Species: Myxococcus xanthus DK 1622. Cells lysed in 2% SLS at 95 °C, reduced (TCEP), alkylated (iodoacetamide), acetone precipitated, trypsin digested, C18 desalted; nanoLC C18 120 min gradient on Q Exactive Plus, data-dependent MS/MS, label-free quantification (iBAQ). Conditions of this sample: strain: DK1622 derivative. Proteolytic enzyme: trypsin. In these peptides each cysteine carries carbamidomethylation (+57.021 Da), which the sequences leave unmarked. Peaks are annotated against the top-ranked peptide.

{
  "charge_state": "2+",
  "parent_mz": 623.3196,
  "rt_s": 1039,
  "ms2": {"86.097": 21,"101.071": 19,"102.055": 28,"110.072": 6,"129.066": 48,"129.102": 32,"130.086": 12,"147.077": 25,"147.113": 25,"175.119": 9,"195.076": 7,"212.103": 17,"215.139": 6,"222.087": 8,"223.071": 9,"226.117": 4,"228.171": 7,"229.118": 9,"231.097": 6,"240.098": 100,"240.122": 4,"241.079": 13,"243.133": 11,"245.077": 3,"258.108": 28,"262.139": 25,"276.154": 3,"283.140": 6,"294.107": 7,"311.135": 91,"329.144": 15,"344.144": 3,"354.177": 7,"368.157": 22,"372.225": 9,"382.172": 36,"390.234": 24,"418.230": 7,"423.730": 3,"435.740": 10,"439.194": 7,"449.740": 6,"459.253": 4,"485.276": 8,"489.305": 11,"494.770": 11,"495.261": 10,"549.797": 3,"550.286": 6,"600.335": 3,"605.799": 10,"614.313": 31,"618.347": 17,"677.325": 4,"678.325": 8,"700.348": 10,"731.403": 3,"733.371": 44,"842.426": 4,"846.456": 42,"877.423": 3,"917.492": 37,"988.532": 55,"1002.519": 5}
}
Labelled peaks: {"86.097": "L/I immonium", "101.071": "Q immonium", "102.055": "a1", "129.102": "y1-H2O", "130.086": "y1-NH3", "147.113": "y1", "228.171": "internal-VK", "229.118": "internal-LD", "240.098": "b2-H2O", "241.079": "b2-NH3", "245.077": "internal-DE", "258.108": "b2", "262.139": "y2", "311.135": "b3-H2O", "329.144": "b3", "344.144": "internal-DEV", "372.225": "y3-H2O", "382.172": "b4-H2O", "390.234": "y3", "423.730": "y7²⁺", "459.253": "y8²⁺", "489.305": "y4", "494.770": "y9²⁺", "495.261": "b5-H2O", "549.797": "y10-H2O²⁺", "550.286": "y10-NH3²⁺", "600.335": "y5-H2O", "614.313": "precursor-H2O²⁺", "618.347": "y5", "733.371": "y6", "846.456": "y7", "917.492": "y8", "988.532": "y9"}
Best candidate: EQAALDEVKDK (prob. 99%)
Mods: none
Calculated monoisotopic mass: 1244.6248 Da
Mass error: -0.2 ppm
Share of listed intensity explained: 73%
Backbone bonds with an ion: 9 of 10
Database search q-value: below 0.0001
Observed mass: 1244.625 Da